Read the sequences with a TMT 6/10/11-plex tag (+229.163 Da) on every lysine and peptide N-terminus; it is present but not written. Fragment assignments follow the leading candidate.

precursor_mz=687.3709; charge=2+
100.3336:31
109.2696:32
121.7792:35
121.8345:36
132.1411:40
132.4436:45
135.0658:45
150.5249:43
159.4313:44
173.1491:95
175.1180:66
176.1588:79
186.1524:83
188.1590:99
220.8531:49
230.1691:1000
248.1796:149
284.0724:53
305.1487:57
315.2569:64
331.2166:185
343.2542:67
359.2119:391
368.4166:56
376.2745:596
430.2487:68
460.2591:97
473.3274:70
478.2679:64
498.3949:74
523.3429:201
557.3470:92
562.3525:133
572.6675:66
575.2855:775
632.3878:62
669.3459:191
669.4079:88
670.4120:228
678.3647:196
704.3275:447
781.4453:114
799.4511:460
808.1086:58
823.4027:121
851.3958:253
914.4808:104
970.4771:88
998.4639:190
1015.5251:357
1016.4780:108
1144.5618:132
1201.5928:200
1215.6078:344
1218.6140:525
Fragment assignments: 376.2745 -> y_1 +K, 523.3429 -> y_2 +F, 670.4120 -> y_3 +F, 799.4511 -> y_4 +E, 914.4808 -> y_5 +D, 1015.5251 -> y_6 +T, 359.2119 -> b_1 +E, 460.2591 -> b_2 +T, 575.2855 -> b_3 +D, 704.3275 -> b_4 +E, 851.3958 -> b_5 +F, 998.4639 -> b_6 +F, 781.4453 -> y_4-H2O, 331.2166 -> a_1, 823.4027 -> a_5, 678.3647 -> parent-H2O++, 230.1691 -> cleaved tag
Best match: ETDEFFK [secure]
Mods: only the fixed ones
Chemical formula: C58[13C]8H98N10[15N]2O19
Theoretical neutral mass: 1372.7280 Da
Precursor error: -0.6 ppm
Bond coverage: 6 of 6
Order not fixed by the main ion series: none

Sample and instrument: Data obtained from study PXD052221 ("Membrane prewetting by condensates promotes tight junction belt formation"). Biological source: Canis lupus familiaris. Experimental condition: strain: MDCK-II. The proteins underwent trypsin digestion. Data acquired on Orbitrap Fusion Lumos.